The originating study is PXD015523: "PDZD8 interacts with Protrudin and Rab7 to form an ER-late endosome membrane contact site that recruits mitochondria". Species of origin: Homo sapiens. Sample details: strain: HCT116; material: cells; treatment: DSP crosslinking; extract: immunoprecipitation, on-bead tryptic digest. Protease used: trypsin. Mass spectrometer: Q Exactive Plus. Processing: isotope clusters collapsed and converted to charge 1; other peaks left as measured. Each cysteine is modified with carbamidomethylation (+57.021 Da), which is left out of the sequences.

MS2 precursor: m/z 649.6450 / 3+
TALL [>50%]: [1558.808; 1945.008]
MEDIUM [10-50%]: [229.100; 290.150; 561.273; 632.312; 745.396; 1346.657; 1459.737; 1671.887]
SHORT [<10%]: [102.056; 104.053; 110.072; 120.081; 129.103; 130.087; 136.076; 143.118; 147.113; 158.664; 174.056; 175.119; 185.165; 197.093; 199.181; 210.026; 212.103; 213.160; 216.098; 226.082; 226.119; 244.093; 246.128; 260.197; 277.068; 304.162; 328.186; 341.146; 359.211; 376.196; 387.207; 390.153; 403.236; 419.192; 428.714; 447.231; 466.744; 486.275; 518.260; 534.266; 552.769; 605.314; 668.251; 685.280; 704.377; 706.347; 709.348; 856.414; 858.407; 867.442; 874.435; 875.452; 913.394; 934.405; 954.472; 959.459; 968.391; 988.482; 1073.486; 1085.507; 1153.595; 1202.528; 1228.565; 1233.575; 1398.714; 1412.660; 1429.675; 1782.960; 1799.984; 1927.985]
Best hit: VW(kyn)LDPNETNEIANANSR [90%]
Mods: oxidation to kynurenine on W2
Molecular formula: C81H127N25O31
Bond coverage: 12 of 16
Observed mass: 1945.913 Da
Order not fixed by the main ion series: V1-W2, P5-E7, N15-S16
Peak assignments: imm. E = 102.056, y1+ = 175.119, b2+ = 290.150, internal-PNE = 341.146, y3+ = 376.196, b3+ = 403.236, internal-W(kyn)LD = 419.192, y8-H2O++ = 428.714, y4+ = 447.231, b4+ = 518.260, y5+ = 561.273, y6+ = 632.312, internal-PNETNE = 685.280, y7+ = 745.396, y8-H2O+ = 856.414, b7+ = 858.407, y8+ = 874.435, b8+ = 959.459, y9+ = 988.482, b9+ = 1073.486, b10+ = 1202.528, y13-NH3+ = 1412.660, y13+ = 1429.675